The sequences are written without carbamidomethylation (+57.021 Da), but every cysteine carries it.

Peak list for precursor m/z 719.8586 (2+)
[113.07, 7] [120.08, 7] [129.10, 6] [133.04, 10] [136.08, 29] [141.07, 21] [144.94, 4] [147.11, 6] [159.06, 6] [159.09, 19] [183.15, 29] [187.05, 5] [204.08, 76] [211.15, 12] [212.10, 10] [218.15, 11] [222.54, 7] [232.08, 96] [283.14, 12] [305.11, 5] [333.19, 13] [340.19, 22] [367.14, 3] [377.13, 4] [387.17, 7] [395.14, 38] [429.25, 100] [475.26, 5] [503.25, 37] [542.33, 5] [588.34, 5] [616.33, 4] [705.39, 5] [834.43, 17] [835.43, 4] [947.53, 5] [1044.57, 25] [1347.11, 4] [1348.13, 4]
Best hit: CAYPIEYIPNAK
P(correct): 99%
Formula: C66H99N15O19S
Monoisotopic mass: 1437.6962 Da
Mass error: +4.5 ppm
Share of listed intensity explained: 82%
Cleavages seen: 9 of 11
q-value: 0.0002
Precursor neutral mass: 1437.703 Da
Residues whose order the peaks leave open: C1-A2, P9-N10
Annotated peaks:
m/z 129.10: y1-H2O
m/z 133.04: a1
m/z 136.08: Imm-Y
m/z 147.11: y1
m/z 183.15: internal PI-CO
m/z 204.08: a2
m/z 211.15: internal PI
m/z 212.10: internal PN
m/z 218.15: y2
m/z 232.08: b2
m/z 283.14: internal PNA
m/z 340.19: internal PIE
m/z 367.14: a3
m/z 377.13: b3-H2O
m/z 395.14: b3
m/z 429.25: y4
m/z 503.25: internal YPIE
m/z 542.33: y5
m/z 705.39: y6
m/z 834.43: y7
m/z 947.53: y8
m/z 1044.57: y9

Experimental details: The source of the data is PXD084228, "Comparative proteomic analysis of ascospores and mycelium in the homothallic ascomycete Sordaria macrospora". Sample species: Sordaria macrospora. The sample: genotype: wild type; medium: SWG medium. The digesting enzyme was trypsin. Setup: Q Exactive HF, HCD.